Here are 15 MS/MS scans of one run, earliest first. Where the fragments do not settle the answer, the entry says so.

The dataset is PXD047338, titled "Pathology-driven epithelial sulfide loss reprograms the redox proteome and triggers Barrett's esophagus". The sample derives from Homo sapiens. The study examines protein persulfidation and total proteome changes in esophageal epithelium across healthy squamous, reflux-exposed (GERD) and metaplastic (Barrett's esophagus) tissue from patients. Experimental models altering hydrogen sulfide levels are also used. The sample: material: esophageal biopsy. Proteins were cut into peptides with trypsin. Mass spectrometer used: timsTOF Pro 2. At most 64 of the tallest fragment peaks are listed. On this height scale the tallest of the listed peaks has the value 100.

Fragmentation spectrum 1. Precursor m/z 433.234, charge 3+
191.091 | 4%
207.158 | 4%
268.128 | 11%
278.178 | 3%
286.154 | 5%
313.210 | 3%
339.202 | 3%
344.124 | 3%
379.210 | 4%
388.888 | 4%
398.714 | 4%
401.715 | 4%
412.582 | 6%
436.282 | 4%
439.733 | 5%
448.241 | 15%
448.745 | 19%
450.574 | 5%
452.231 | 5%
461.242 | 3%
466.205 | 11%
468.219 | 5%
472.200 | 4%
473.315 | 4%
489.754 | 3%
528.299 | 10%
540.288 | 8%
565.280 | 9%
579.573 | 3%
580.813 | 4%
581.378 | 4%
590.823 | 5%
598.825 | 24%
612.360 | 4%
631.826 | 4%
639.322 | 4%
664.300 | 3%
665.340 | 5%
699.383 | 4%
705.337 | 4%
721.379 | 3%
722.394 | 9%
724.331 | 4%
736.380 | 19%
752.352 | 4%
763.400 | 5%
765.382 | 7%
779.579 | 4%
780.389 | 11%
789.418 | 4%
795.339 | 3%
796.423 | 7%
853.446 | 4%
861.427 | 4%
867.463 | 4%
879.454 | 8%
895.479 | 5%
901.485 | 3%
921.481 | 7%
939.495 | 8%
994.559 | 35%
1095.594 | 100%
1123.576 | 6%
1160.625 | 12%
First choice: TTTVVGGHVDRR
Confidence: near certain
Bond coverage: 6 of 11
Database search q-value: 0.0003
Neutral mass: 1296.680 Da
Matched peaks: y7 at 796.42 | y7 2+ at 398.71 | y8 +V at 895.48 | y8 2+ at 448.24 | y9 +V at 994.56 | y10 +T at 1095.59 | y11 2+ +T at 598.83 | b11 at 1123.58 | y2-H2O at 313.21 | y4-NH3 at 528.30 | y5-NH3 at 665.34 | y6-H2O at 721.38 | y8-NH3 2+ at 439.73

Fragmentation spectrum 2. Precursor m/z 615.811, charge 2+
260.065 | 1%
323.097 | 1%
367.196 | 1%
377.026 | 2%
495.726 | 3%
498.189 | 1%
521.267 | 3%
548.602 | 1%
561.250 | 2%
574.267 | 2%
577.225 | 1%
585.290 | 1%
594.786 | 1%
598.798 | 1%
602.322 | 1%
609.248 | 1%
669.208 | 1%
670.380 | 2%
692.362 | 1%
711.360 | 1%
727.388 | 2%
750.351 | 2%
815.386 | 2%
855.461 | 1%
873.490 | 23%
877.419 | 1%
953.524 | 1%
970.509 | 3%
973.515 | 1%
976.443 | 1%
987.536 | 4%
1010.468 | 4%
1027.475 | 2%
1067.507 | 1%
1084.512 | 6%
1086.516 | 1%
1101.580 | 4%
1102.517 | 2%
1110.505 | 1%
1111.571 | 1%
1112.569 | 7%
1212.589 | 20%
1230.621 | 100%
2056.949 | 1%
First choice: ENNPVRGPYGK
Confidence: near certain
Bond coverage: 6 of 10
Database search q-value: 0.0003
Neutral mass: 1229.607 Da
Matched peaks: y3 +YGK at 367.20 | y5 +GP at 521.27 | y8 +PVR at 873.49 | y9 +N at 987.54 | y10 +N at 1101.58 | b10 at 1084.51 | y9-NH3 at 970.51 | b7-NH3 at 750.35 | b9-NH3 at 1010.47 | precursor at 1230.62

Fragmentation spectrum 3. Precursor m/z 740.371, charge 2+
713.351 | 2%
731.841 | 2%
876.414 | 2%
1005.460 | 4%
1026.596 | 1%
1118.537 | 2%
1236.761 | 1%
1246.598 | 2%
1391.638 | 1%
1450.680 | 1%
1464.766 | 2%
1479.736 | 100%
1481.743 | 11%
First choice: RAAEDAVYELQSK
Confidence: very likely
Bond coverage: 5 of 12
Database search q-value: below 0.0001
Neutral mass: 1478.727 Da
Matched peaks: b7 at 713.35 | b8 +Y at 876.41 | b9 +E at 1005.46 | b10 +L at 1118.54 | b11 +Q at 1246.60 | precursor at 1479.74

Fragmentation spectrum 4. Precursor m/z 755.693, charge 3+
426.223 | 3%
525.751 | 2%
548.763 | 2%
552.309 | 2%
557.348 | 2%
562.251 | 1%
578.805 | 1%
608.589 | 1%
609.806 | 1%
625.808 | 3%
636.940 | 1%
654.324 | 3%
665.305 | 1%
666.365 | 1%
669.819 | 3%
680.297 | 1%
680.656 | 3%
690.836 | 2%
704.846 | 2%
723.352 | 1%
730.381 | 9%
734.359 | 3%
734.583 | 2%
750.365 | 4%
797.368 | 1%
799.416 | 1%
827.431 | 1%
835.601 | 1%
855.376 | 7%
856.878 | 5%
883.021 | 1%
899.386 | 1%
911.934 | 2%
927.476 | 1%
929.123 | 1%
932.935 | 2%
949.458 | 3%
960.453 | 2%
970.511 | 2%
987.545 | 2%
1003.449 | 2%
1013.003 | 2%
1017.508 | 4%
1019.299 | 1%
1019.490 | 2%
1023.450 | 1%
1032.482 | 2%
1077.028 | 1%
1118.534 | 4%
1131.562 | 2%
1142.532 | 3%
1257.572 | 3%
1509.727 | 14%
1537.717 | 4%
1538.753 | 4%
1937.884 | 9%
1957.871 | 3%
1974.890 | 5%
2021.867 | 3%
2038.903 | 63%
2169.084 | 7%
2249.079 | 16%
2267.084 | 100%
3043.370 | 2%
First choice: LITDLQDQNQKM(+15.99)M(+15.99)LEQER
Confidence: very likely
Bond coverage: 7 of 17
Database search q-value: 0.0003
Neutral mass: 2264.057 Da
Matched peaks: y8 2+ at 548.76 | y10 2+ +NQ at 669.82 | y13 2+ +QDQ at 855.38 | y14 2+ +L at 911.93 | y15 +D at 1937.88 | y16 +T at 2038.90 | b7 at 799.42 | b8 +Q at 927.48 | y16-NH3 at 2021.87

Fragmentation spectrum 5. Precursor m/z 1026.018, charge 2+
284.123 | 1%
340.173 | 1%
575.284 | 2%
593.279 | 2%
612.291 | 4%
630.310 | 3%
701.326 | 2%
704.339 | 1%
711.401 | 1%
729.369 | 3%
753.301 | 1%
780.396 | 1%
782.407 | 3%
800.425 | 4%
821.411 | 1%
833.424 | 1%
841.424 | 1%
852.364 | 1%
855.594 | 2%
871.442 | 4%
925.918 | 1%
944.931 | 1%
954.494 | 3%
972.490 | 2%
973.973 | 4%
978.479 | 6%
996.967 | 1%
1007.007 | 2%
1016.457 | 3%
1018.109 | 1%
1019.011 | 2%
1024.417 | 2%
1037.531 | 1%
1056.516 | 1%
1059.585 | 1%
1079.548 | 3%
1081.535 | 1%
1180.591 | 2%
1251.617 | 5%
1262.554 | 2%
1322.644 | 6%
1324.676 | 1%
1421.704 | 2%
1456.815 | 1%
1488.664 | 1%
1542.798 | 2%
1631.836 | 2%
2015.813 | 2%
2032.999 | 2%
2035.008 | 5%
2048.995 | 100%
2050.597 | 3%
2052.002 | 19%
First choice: VASVDSAVAATTPTSM(+15.99)ATVQK
Confidence: very likely
Bond coverage: 7 of 20
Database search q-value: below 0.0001
Neutral mass: 2050.021 Da
Matched peaks: y7 at 780.40 | y9 +PT at 978.48 | y10 +T at 1079.55 | y11 +T at 1180.59 | y12 +A at 1251.62 | y13 +A at 1322.64 | y14 +V at 1421.70 | b7 at 630.31 | b8 +V at 729.37 | b9 +A at 800.43 | b10 +A at 871.44 | b11 +T at 972.49 | b7-H2O at 612.29 | b9-H2O at 782.41 | b11-H2O at 954.49

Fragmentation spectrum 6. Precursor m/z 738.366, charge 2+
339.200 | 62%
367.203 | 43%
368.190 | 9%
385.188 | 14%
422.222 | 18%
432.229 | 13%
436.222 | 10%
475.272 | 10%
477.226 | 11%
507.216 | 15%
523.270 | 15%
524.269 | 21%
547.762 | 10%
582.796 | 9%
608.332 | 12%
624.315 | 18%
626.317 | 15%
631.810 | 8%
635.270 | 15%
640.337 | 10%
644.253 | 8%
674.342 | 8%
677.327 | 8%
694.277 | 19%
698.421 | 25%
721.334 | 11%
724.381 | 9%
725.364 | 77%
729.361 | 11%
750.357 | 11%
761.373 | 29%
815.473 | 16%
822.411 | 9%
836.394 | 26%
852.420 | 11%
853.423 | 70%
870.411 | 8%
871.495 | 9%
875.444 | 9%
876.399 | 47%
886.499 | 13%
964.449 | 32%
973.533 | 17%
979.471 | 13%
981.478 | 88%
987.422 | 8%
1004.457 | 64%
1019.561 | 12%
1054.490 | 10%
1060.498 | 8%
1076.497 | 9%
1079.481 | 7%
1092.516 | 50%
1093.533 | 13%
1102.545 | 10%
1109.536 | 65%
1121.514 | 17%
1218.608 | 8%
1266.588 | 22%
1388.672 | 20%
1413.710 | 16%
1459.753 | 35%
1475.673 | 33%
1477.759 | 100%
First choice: (-17.03)-QRVQEQVMM(+15.99)TVK
Confidence: toss-up
Alternative assignments: (-17.03)-QRVQEQVM(+15.99)MTVK [toss-up]
Neutral mass: 1474.717 Da
Matched peaks (first sequence): y6 at 724.38 | y7 +Q at 852.42 | y8 +E at 981.48 | y9 +Q at 1109.54 | b3 +(-17.03)-QRV at 367.20 | b5 +QE at 624.32 | y9-NH3 at 1092.52 | y11-NH3 2+ at 674.34 | b8-H2O at 964.45 | precursor-H2O 2+ at 729.36

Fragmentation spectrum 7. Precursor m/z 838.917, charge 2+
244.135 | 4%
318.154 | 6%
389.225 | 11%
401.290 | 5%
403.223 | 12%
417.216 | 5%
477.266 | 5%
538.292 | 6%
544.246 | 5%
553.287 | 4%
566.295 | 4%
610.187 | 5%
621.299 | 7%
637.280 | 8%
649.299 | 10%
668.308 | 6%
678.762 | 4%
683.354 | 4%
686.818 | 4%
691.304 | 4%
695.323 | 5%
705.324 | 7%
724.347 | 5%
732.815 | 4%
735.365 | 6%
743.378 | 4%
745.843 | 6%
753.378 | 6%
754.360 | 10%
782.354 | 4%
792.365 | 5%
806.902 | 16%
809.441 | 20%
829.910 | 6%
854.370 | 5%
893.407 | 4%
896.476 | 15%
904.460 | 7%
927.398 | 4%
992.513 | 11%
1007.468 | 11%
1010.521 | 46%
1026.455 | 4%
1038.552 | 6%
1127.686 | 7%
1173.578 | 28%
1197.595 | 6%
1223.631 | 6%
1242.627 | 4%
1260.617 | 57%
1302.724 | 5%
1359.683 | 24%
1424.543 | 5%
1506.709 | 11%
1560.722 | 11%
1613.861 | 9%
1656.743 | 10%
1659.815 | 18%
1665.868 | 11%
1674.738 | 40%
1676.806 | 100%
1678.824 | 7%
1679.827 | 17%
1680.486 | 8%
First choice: VAM(+15.99)VSYNSGTSYLIR
Confidence: near certain
Bond coverage: 9 of 14
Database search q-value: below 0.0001
Neutral mass: 1675.819 Da
Matched peaks: y3 +LIR at 401.29 | y7 at 809.44 | y8 +S at 896.48 | y9 +N at 1010.52 | y10 +Y at 1173.58 | y11 +S at 1260.62 | y12 +V at 1359.68 | y13 +M(+15.99) at 1506.71 | b3 +VAM(+15.99) at 318.15 | b4 +V at 417.22 | b10 at 1026.46 | y9-H2O at 992.51 | y11-H2O at 1242.63 | y14-NH3 at 1560.72 | b6-H2O at 649.30 | precursor-H2O 2+ at 829.91 | internal SYLI at 477.27

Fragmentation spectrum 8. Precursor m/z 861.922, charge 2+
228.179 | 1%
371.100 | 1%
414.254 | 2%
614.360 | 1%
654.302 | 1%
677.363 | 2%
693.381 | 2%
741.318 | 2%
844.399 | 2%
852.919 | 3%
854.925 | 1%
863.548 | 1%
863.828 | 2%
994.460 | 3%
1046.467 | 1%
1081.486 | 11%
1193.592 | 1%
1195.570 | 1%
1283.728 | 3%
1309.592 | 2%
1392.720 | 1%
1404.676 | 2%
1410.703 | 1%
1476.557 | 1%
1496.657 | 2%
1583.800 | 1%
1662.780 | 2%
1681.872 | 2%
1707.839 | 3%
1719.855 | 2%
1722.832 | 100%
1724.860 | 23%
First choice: VKWDISDSDVQQFR
Confidence: very likely
Bond coverage: 5 of 13
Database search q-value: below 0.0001
Neutral mass: 1721.829 Da
Matched peaks: y5 at 677.36 | y8 +DSD at 994.46 | y9 +S at 1081.49 | y11 +DI at 1309.59 | b3 +VKW at 414.25 | b7 at 844.40 | b9 +SD at 1046.47 | precursor-H2O 2+ at 852.92 | precursor at 1722.83

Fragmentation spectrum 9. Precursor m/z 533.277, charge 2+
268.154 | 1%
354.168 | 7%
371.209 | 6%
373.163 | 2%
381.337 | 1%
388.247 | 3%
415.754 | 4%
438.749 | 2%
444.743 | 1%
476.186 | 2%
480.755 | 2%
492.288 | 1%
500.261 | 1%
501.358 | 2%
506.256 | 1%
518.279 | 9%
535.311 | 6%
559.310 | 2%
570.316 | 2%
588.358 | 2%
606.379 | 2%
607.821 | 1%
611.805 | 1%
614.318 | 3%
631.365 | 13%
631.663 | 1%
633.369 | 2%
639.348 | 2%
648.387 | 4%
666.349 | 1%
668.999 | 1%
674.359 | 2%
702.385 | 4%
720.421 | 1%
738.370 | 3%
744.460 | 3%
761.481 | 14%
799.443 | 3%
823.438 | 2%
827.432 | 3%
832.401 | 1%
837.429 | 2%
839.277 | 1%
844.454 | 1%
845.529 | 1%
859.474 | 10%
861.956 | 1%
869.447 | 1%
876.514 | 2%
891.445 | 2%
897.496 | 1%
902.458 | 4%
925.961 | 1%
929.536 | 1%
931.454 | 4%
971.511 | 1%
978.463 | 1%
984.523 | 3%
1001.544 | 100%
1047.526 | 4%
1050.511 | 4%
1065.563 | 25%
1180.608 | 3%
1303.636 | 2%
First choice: (+42.01)-M(+15.99)DLLFGRR
Confidence: near certain
Bond coverage: 6 of 7
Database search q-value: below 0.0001
Neutral mass: 1064.539 Da
Matched peaks: y3 +GRR at 388.25 | y4 +F at 535.31 | y4 2+ at 268.15 | y5 +L at 648.39 | y6 +L at 761.48 | y7 +D at 876.51 | y7 2+ at 438.75 | b7 at 891.45 | y3-NH3 at 371.21 | y4-NH3 at 518.28 | y5-NH3 at 631.37 | y6-NH3 at 744.46 | y7-NH3 at 859.47 | b3-CH4SO at 354.17 | b5-CH4SO at 614.32

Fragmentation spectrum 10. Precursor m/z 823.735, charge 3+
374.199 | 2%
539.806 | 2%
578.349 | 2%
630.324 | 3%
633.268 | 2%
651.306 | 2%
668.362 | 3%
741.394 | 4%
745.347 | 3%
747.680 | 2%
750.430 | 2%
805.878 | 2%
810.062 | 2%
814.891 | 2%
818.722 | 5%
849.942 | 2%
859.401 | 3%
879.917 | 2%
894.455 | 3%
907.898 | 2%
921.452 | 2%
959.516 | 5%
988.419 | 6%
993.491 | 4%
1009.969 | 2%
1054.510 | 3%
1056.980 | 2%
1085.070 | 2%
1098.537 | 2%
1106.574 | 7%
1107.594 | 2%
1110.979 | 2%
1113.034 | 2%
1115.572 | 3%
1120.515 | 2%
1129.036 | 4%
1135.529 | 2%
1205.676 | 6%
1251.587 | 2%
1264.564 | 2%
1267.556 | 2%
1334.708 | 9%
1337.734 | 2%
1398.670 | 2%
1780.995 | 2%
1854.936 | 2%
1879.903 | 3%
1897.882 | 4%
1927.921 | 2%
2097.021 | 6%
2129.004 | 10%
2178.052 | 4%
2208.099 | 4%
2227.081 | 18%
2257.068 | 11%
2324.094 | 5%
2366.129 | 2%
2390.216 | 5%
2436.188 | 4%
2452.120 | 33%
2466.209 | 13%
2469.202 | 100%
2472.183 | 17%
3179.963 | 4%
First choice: LVPGRHDIAFVEFENDGQAGAAR
Confidence: very likely
Bond coverage: 7 of 22
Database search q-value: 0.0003
Neutral mass: 2468.183 Da
Matched peaks: y7 at 630.32 | y8 +D at 745.35 | y9 +N at 859.40 | y11 +FE at 1135.53 | y12 +E at 1264.56 | y21 at 2257.07 | y21 2+ at 1129.04 | b11 at 1205.68 | b12 +E at 1334.71 | b13 2+ +F at 741.39 | y21-NH3 2+ at 1120.52 | b17-NH3 at 1879.90

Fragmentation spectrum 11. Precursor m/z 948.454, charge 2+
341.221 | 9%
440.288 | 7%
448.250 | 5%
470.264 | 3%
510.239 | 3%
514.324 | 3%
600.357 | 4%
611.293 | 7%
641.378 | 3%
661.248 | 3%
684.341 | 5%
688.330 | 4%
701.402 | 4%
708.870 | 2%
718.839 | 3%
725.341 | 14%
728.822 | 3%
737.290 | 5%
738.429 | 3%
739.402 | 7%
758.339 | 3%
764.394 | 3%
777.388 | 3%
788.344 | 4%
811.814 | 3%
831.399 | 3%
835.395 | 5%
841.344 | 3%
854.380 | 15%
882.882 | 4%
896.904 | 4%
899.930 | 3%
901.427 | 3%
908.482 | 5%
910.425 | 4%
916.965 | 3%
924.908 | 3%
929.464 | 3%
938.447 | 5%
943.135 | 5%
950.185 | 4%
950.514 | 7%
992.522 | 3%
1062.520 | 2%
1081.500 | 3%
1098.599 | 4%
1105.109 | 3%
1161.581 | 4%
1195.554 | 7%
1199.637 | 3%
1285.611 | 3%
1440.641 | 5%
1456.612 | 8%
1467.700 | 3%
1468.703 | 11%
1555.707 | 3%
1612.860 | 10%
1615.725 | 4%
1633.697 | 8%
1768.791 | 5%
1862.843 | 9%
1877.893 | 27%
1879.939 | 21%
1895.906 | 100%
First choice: LNLVNM(+15.99)NNIENYVDSK
Confidence: near certain
Bond coverage: 8 of 15
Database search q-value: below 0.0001
Neutral mass: 1894.893 Da
Matched peaks: y5 at 611.29 | y6 +N at 725.34 | y7 +E at 854.38 | y9 +NI at 1081.50 | y10 +N at 1195.55 | y12 +NM(+15.99) at 1456.61 | y12 2+ at 728.82 | y13 +V at 1555.71 | b3 +LNL at 341.22 | b4 +V at 440.29 | b8 at 929.46 | b11 +IEN at 1285.61 | b6-NH3 at 684.34 | precursor at 1895.91

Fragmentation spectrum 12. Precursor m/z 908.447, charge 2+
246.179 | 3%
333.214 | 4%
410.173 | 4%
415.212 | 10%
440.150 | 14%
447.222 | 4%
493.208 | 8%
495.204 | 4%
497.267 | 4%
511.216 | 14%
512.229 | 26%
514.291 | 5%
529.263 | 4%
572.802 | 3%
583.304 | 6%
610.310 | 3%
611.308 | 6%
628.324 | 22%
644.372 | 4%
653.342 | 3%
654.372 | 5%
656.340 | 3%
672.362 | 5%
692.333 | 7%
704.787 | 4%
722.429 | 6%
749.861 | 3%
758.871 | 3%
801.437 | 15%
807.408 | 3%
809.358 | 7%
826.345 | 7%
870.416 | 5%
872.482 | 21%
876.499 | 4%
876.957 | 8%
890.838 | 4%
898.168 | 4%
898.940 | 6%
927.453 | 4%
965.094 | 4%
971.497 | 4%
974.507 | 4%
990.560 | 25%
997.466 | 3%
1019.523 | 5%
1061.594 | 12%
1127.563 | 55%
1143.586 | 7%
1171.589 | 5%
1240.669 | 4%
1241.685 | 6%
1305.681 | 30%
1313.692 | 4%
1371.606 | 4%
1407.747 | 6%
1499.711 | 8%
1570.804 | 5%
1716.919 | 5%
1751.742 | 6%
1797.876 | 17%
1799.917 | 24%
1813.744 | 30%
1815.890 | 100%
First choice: VM(+15.99)YTPM(+15.99)APGNYLISVK
Confidence: very likely
Bond coverage: 6 of 15
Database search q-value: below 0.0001
Neutral mass: 1814.879 Da
Matched peaks: y2 +VK at 246.18 | y3 +S at 333.21 | y9 at 990.56 | y10 +A at 1061.59 | y12 +PM(+15.99) at 1305.68 | y12 2+ at 653.34 | b3 +VM(+15.99)Y at 410.17 | b4 +T at 511.22 | b7 +PM(+15.99)A at 826.35 | y12-CH4SO at 1241.69 | b4-CH4SO at 447.22 | b4-H2O at 493.21 | precursor at 1815.89

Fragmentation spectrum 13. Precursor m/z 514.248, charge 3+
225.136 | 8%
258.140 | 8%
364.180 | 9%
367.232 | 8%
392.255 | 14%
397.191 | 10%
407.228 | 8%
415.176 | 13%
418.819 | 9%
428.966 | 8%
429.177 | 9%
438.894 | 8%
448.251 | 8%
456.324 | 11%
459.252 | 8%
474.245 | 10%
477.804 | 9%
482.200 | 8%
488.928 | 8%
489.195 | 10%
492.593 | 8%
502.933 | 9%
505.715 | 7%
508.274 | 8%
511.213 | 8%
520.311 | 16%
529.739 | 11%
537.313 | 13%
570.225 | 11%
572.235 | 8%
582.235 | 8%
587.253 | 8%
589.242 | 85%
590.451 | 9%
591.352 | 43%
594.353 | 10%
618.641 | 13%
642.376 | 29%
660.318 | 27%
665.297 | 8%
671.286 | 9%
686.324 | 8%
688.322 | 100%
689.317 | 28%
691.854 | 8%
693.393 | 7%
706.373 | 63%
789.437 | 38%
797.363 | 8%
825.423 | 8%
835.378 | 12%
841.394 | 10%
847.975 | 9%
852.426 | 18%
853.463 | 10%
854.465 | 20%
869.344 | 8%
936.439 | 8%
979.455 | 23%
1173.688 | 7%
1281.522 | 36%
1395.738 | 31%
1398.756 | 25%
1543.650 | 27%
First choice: KETDDVFDALM(+15.99)LK
Confidence: very likely
Bond coverage: 7 of 12
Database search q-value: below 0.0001
Neutral mass: 1539.722 Da
Matched peaks: y3 +M(+15.99)LK at 407.23 | y4 +L at 520.31 | y5 +A at 591.35 | y6 +D at 706.37 | b2 +KE at 258.14 | b5 +TDD at 589.24 | b6 +V at 688.32 | b7 +F at 835.38 | y6-CH4SO at 642.38 | b6-NH3 at 671.29 | b12-NH3 2+ at 689.32 | a6 at 660.32

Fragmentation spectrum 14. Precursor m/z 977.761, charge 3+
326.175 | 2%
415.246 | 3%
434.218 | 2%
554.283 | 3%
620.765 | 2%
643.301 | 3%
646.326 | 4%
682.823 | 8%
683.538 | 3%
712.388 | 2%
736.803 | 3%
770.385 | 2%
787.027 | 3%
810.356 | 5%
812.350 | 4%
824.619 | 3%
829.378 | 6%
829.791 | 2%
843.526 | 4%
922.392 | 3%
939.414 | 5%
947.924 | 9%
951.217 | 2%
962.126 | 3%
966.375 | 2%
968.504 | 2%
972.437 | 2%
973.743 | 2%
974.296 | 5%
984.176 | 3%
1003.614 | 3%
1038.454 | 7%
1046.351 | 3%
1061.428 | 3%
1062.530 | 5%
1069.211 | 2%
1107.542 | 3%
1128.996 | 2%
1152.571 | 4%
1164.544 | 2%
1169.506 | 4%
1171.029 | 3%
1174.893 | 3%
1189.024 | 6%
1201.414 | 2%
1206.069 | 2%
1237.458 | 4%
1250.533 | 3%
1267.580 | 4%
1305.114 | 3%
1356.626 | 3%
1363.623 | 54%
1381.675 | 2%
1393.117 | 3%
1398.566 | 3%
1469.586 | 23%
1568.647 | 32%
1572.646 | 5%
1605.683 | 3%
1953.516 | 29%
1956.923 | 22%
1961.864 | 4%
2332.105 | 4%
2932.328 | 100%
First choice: APKPEDIDEEDDDVPDLVENFDEASK
Confidence: very likely
Bond coverage: 7 of 25
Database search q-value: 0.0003
Neutral mass: 2930.261 Da
Matched peaks: y4 at 434.22 | y7 +NFD at 810.36 | y8 +E at 939.41 | y9 +V at 1038.45 | y12 +PDL at 1363.62 | b13 at 1469.59 | b14 +V at 1568.65 | b25 2+ at 1393.12 | y8-NH3 at 922.39

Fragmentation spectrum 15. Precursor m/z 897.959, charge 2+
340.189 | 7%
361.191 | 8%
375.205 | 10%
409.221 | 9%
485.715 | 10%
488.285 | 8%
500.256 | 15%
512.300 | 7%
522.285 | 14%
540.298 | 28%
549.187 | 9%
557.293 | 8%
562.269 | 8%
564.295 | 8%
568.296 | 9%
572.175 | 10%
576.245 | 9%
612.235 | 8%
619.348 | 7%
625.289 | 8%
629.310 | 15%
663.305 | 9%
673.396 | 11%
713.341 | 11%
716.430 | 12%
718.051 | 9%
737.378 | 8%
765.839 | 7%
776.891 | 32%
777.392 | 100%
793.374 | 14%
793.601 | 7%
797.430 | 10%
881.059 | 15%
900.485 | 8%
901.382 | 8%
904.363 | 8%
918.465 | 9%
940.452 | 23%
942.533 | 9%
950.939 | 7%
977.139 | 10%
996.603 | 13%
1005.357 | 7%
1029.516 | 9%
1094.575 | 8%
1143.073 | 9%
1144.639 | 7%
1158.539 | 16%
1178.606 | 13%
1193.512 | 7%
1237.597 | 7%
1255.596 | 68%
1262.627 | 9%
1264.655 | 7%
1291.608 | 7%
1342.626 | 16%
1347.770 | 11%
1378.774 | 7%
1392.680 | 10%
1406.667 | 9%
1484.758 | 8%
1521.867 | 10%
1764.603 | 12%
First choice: ELPLSPAFFGEDGIFR
Confidence: very likely
Bond coverage: 7 of 15
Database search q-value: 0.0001
Neutral mass: 1793.903 Da
Matched peaks: y7 at 793.37 | y8 +F at 940.45 | y10 +AF at 1158.54 | y11 +P at 1255.60 | y12 +S at 1342.63 | y14 2+ +PL at 776.89 | b3 +ELP at 340.19 | b5 +LS at 540.30 | y11-H2O at 1237.60 | y12-NH3 2+ at 663.31 | b5-H2O at 522.29 | b6-H2O at 619.35 | a5 at 512.30